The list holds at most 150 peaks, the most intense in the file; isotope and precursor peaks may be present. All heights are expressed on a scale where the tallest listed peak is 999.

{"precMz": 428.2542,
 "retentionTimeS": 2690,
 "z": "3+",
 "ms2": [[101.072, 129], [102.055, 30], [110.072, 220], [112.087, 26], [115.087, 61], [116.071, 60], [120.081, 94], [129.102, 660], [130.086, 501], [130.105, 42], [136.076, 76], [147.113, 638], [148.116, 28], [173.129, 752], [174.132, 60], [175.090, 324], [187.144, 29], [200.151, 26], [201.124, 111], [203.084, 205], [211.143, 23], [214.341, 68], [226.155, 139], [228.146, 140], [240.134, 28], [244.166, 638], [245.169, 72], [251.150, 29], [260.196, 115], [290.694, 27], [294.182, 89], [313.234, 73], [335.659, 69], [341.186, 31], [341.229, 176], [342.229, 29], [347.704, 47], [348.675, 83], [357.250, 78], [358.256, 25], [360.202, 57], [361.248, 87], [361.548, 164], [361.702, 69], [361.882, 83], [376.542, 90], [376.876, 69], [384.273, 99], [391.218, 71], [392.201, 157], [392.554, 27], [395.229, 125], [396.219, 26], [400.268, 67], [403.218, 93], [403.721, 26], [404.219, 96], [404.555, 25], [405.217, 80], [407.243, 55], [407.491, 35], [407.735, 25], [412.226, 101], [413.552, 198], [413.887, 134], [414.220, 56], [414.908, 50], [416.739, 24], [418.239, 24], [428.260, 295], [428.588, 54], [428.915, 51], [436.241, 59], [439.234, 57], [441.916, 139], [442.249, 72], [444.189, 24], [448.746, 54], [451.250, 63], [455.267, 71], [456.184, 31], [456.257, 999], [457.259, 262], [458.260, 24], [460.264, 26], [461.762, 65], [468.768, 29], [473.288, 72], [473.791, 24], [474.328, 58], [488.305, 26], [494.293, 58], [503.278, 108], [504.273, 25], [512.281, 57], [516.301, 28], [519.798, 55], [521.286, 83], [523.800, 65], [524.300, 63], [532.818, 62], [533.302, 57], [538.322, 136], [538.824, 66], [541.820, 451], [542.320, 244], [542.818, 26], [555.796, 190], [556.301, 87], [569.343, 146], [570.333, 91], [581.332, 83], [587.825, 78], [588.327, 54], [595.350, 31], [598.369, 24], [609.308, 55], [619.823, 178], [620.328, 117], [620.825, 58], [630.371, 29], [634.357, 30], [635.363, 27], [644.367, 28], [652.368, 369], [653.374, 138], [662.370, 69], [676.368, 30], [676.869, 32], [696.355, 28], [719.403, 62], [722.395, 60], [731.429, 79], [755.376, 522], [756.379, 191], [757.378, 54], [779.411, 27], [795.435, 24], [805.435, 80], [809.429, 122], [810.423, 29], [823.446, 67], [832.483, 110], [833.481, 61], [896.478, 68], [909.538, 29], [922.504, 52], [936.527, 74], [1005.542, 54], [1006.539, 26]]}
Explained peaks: y1 +K 147.113, y2 +L 260.196, y3 +T 361.248, y4 +L 474.328, y8 2+ 473.288, y9 2+ +H 541.820, y9 3+ 361.548, y10 2+ +L 598.369, b2 +SL 201.124, b4 +HR 494.293, b5 +D 609.308, b6 +S 696.355, b6 2+ 348.675, b7 +L 809.429, b7 2+ 405.217, b8 +L 922.504, b8 2+ 461.762, b9 2+ +T 512.281, y1-H2O 129.102, y1-NH3 130.086, y9-H2O 2+ 532.818, y9-NH3 2+ 533.302, b7-H2O 2+ 396.219, b9-H2O 1005.542, b9-H2O 2+ 503.278, a2 173.129, imm(H) 110.072, imm(R-NH3) 112.087, y1-H2O 13C 130.105, y1 13C 148.116, a2 13C 174.132, y9 3+ 13C 361.882, y8 2+ 13C 473.791, y9 2+ 13C 542.320, y9 2+ 13C2 542.818, b9-H2O 13C 1006.539
Candidate: SLHRDSLLTLK (0.99)
Mods: none
Error: +0.2 ppm
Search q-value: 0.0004
Organism: Mus musculus
Observed mass: 1281.741 Da
Specificity: one end was not made by the enzyme
Order not shown by the fragments: none

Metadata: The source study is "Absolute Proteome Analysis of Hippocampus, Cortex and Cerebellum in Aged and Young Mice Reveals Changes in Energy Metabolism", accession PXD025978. The sample was obtained from Mus musculus. Recorded for this sample: strain: C57BL/10J; extract: SDS lysate, MED FASP LysC and trypsin digest. Digestion: trypsin. Fragmentation was carried out by HCD, with Q Exactive HF as the instrument.